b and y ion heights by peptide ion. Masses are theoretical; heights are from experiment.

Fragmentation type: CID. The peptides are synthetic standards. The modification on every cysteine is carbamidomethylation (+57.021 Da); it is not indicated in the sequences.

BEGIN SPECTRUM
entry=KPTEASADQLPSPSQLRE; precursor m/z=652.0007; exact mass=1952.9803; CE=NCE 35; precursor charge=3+
#m/e	I(rel) [%]	label
209.1264	1	y3++
226.1550	1	b2+
264.1448	1	b5++
273.1557	1	y4++
304.1616	3	y2+
327.2027	1	b3+
343.1794	1	b7++
365.1981	8	y6++
400.6929	2	b8++
408.7141	1	y7++
417.2456	2	y3+
456.2453	5	b4+
457.2405	100	y8++
464.7222	8	b9++
513.7825	8	y9++
521.2642	33	b10++
527.2824	2	b5+
545.3042	1	y4+
569.7906	5	b11++
577.8118	5	y10++
613.3066	11	b12++
614.3144	2	b6+
632.3362	2	y5+
635.3253	1	y11++
670.8439	1	y12++
685.3515	1	b7+
705.3490	1	b14++
714.3599	1	y13++
729.3890	17	y6+
749.8784	1	y14++
769.3783	2	b15++
800.3785	3	b8+
814.3997	1	y15++
816.4210	7	y7+
825.9203	9	b16++
864.9236	1	y16++
903.9709	6	b17++
913.4500	99	y17++
913.4738	99	y8+
928.4371	11	b9+
1026.5579	1	y9+
1041.5211	45	b10+
1138.5739	1	b11+
1154.6165	1	y10+
1225.6060	1	b12+
1409.6907	1	b14+
END SPECTRUM

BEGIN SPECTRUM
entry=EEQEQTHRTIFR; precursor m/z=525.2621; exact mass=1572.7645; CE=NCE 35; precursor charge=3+
#m/e	I(rel) [%]	label
175.1190	1	y1+
218.1394	1	y3++
259.0925	1	b2+
268.6632	1	y4++
322.1874	1	y2+
346.7137	2	y5++
387.1510	1	b3+
415.2432	2	y6++
435.2714	1	y3+
441.6830	1	b7++
465.7670	4	y7++
516.1936	6	b4+
519.7336	100	b8++
529.7963	2	y8++
536.3191	1	y4+
570.2574	1	b9++
594.3176	5	y9++
644.2522	1	b5+
658.3469	7	y10++
692.4202	1	y5+
700.3337	1	b11++
722.8682	1	y11++
745.2999	1	b6+
829.4791	1	y6+
882.3588	1	b7+
END SPECTRUM

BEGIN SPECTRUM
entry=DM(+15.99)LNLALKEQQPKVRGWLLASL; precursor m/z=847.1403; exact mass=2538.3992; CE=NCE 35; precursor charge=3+
#m/e	I(rel) [%]	label
263.0696	11	b2+
290.1711	2	y3+
376.1537	7	b3+
403.2551	2	y4+
458.2520	1	b8++
458.2742	1	y8++
490.1966	8	b4+
516.3392	4	y5+
571.8558	2	y10++
603.2807	14	b5+
620.3823	19	y11++
650.8319	7	b11++
674.3178	12	b6+
684.4115	2	y12++
699.3583	4	b12++
702.4185	2	y6+
748.4408	23	y13++
759.4399	6	y7+
763.4058	3	b13++
787.4019	26	b7+
812.9400	24	b14++
812.9621	24	y14++
877.0096	32	y15++
890.9905	8	b15++
915.4968	11	b8+
915.5411	11	y8+
919.5013	4	b16++
933.5516	52	y16++
969.0702	100	y17++
1012.5410	12	b17++
1014.6095	8	y9+
1025.6122	43	y18++
1044.5394	14	b9+
1069.0830	24	b18++
1082.6337	74	y19++
1125.6250	38	b19++
1139.1757	58	y20++
1142.7045	2	y10+
1161.1436	60	b20++
1172.5980	12	b10+
1204.6595	13	b21++
1239.7572	23	y11+
1300.6566	9	b11+
1367.8158	3	y12+
1397.7094	1	b12+
1495.8744	1	y13+
1525.8043	1	b13+
1624.8727	1	b14+
1624.9170	1	y14+
1753.0120	1	y15+
1780.9738	1	b15+
END SPECTRUM

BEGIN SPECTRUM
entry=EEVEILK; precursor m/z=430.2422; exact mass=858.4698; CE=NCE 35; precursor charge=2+
#m/e	I(rel) [%]	label
147.1128	29	y1+
259.0925	3	b2+
260.1969	100	y2+
301.1996	10	y5++
358.1609	2	b3+
365.7209	1	y6++
373.2809	92	y3+
487.2035	1	b4+
502.3235	91	y4+
600.2875	1	b5+
601.3920	37	y5+
713.3716	2	b6+
730.4345	1	y6+
END SPECTRUM

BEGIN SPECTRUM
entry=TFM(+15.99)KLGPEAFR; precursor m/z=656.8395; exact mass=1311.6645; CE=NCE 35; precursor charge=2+
#m/e	I(rel) [%]	label
249.1234	2	b2+
310.1635	1	y5++
319.1725	1	b5++
322.1874	2	y2+
338.6743	1	y6++
393.2245	11	y3+
395.2163	1	y7++
396.1588	8	b3+
396.2097	8	b7++
459.2638	6	y8++
460.7310	3	b8++
496.2495	1	b9++
522.2671	1	y4+
524.2537	13	b4+
532.7815	48	y9++
569.7837	1	b10++
606.3157	7	y10++
619.3198	37	y5+
637.3378	33	b5+
676.3413	100	y6+
694.3593	9	b6+
789.4254	55	y7+
791.4120	7	b7+
917.5203	20	y8+
920.4546	7	b8+
991.4918	2	b9+
1064.5558	5	y9+
1138.5602	5	b10+
1211.6241	1	y10+
END SPECTRUM

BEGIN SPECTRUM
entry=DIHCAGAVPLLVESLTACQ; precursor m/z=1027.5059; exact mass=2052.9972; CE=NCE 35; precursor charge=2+
#m/e	I(rel) [%]	label
307.1071	4	y2+
366.1772	1	b3+
378.1442	3	y3+
461.2160	1	b9++
479.1919	6	y4+
526.2078	2	b4+
574.3000	1	b11++
592.2759	2	y5+
597.2449	4	b5+
654.2664	3	b6+
679.3079	6	y6+
688.3556	1	b13++
725.3035	19	b7+
731.8716	1	b14++
788.4136	2	b15++
808.3505	15	y7+
824.3719	100	b8+
838.9374	3	b16++
874.4560	7	b17++
907.4189	14	y8+
913.4504	2	y17++
921.4247	3	b9+
969.9924	10	y18++
1020.5031	1	y9+
1034.5088	3	b10+
1133.5870	2	y10+
1147.5929	17	b11+
1230.6399	67	y11+
1246.6613	26	b12+
1329.7083	5	y12+
1375.7039	10	b13+
1400.7454	1	y13+
1457.7668	2	y14+
1462.7358	3	b14+
1528.8040	1	y15+
1575.8199	7	b15+
1676.8677	5	b16+
1688.8346	1	y16+
1747.9048	7	b17+
1825.8936	1	y17+
1907.9354	1	b18+
END SPECTRUM

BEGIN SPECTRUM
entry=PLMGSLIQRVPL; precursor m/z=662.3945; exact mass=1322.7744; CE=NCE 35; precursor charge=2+
#m/e	I(rel) [%]	label
211.1441	3	b2+
229.1547	29	y2+
328.2231	3	y3+
342.1846	4	b3+
363.2371	1	y6++
399.2061	3	b4+
463.2951	1	y8++
484.3242	10	y4+
486.2381	3	b5+
491.8058	3	y9++
498.7866	35	b9++
548.3208	41	b10++
557.3260	3	y10++
596.8472	81	b11++
599.3221	8	b6+
612.3828	16	y5+
712.4062	8	b7+
725.4669	11	y6+
838.5509	9	y7+
840.4648	6	b8+
925.5829	4	y8+
982.6044	10	y9+
996.5659	6	b9+
1095.6343	100	b10+
1113.6449	9	y10+
1192.6871	3	b11+
1226.7289	1	y11+
END SPECTRUM

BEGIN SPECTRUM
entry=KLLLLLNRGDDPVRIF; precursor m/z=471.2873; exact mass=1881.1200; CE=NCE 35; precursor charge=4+
#m/e	I(rel) [%]	label
166.0863	4	y1+
178.1388	1	b3++
218.1394	1	y3++
234.6808	1	b4++
242.1863	4	b2+
267.6736	1	y4++
279.1703	3	y2+
291.2229	8	b5++
316.2000	64	y5++
322.2271	2	b8+++
341.2342	1	b9+++
347.7649	13	b6++
355.2704	11	b3+
373.7134	8	y6++
379.5765	1	b10+++
404.7864	1	b7++
431.2269	1	y7++
434.5702	29	y11+++
435.2714	77	y3+
450.2697	38	b12+++
459.7376	8	y8++
468.3544	1	b4+
472.2649	1	y12+++
482.8369	2	b8++
483.2926	12	b13+++
509.9596	2	y13+++
511.3477	1	b9++
534.3398	23	y4+
535.3262	19	b14+++
537.7881	5	y9++
547.6543	1	y14+++
568.8611	8	b10++
581.4385	62	b5+
594.8096	79	y10++
626.3746	100	b11++
631.3926	24	y5+
651.3517	77	y11++
674.9010	82	b12++
694.5226	2	b6+
707.8937	12	y12++
724.4352	1	b13++
746.4196	2	y6+
764.4357	1	y13++
802.4858	1	b14++
808.5655	1	b7+
820.9778	1	y14++
861.4465	1	y7+
918.4680	1	y8+
964.6666	1	b8+
1136.7150	1	b10+
1251.7419	1	b11+
END SPECTRUM

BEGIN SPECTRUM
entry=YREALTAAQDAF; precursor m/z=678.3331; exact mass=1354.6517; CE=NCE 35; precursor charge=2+
#m/e	I(rel) [%]	label
237.1234	4	y2+
320.1717	3	b2+
352.1503	5	y3+
403.2138	1	b7++
438.7323	3	b8++
449.2143	2	b3+
480.2089	15	y4+
502.7616	5	b9++
520.2514	8	b4+
551.2460	35	y5+
560.2751	53	b10++
595.7936	100	b11++
596.8015	3	y11++
622.2831	14	y6+
633.3355	43	b5+
723.3308	20	y7+
734.3832	28	b6+
805.4203	42	b7+
836.4149	5	y8+
876.4574	43	b8+
907.4520	2	y9+
1004.5160	32	b9+
1036.4945	3	y10+
1119.5430	17	b10+
1190.5801	7	b11+
1192.5957	1	y11+
END SPECTRUM

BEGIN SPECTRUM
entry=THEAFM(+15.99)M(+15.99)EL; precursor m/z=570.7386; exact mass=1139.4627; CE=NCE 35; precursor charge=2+
#m/e	I(rel) [%]	label
220.1004	1	b4++
239.1139	5	b2+
261.1445	2	y2+
293.6346	1	b5++
367.1523	2	b6++
368.1565	4	b3+
408.1799	15	y3+
439.1936	10	b4+
440.6700	13	b7++
505.1913	100	b8++
520.2148	1	y8++
555.2153	16	y4+
586.2620	17	b5+
702.2837	7	y5+
733.2974	27	b6+
773.3208	2	y6+
880.3328	13	b7+
902.3634	3	y7+
1009.3754	10	b8+
1039.4224	1	y8+
END SPECTRUM

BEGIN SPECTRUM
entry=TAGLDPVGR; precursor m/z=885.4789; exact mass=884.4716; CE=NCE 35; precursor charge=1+
#m/e	I(rel) [%]	label
331.2088	1	y3+
343.1976	1	b4+
428.2616	100	y4+
458.2245	1	b5+
543.2885	1	y5+
555.2773	1	b6+
654.3457	2	b7+
656.3726	1	y6+
711.3672	1	b8+
713.3940	2	y7+
784.4312	1	y8+
END SPECTRUM

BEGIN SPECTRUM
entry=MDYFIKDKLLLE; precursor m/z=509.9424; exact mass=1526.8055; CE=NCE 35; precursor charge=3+
#m/e	I(rel) [%]	label
261.1445	14	y2+
308.2074	1	y5++
410.1380	11	b3+
457.2098	2	b7++
486.3104	8	y8++
487.3126	5	y4+
521.2573	1	b8++
557.2064	10	b4+
559.8446	13	y9++
577.7994	3	b9++
615.4076	4	y5+
641.3763	100	y10++
670.2905	10	b5+
690.8834	53	b11++
730.4345	19	y6+
798.3855	1	b6+
858.5295	10	y7+
913.4124	1	b7+
971.6136	18	y8+
1041.5073	1	b8+
1118.6820	1	y9+
1154.5914	1	b9+
1267.6755	1	b10+
END SPECTRUM

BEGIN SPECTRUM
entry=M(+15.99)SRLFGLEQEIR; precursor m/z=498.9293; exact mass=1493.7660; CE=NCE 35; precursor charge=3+
#m/e	I(rel) [%]	label
144.6051	1	y2++
175.1190	16	y1+
196.0916	1	b3++
209.1264	1	y3++
235.0747	1	b2+
252.6336	1	b4++
273.1557	10	y4++
288.2030	31	y2+
326.1678	7	b5++
337.6770	16	y5++
354.6785	7	b6++
391.1758	3	b3+
394.2191	10	y6++
411.2206	68	b7++
417.2456	37	y3+
422.7298	11	y7++
475.7419	65	b8++
504.2599	4	b4+
539.7711	17	b9++
545.3042	100	y4+
552.8060	2	y9++
604.2924	34	b10++
630.8566	3	y10++
651.3283	20	b5+
660.8345	16	b11++
674.3468	73	y5+
674.3726	73	y11++
708.3497	26	b6+
787.4308	3	y6+
821.4338	30	b7+
844.4523	8	y7+
950.4764	9	b8+
991.5208	1	y8+
1078.5350	1	b9+
1104.6047	1	y9+
1207.5776	1	b10+
END SPECTRUM

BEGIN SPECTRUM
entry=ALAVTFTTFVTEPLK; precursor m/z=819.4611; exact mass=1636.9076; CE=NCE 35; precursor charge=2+
#m/e	I(rel) [%]	label
256.1656	8	b3+
260.1969	3	y2+
355.2340	11	b4+
357.2496	43	y3+
417.2420	1	y7++
456.2816	12	b5+
486.2922	100	y4+
518.2897	1	y9++
587.3399	59	y5+
591.8239	2	y10++
603.3501	17	b6+
642.3477	3	y11++
686.4083	49	y6+
691.8820	4	y12++
704.3978	14	b7+
727.4005	3	y13++
783.9425	1	y14++
805.4454	13	b8+
833.4767	48	y7+
934.5244	52	y8+
952.5139	14	b9+
1035.5721	63	y9+
1051.5823	28	b10+
1152.6299	64	b11+
1182.6405	51	y10+
1281.6725	18	b12+
1283.6882	80	y11+
1382.7566	9	y12+
1453.7937	5	y13+
1491.8093	5	b14+
END SPECTRUM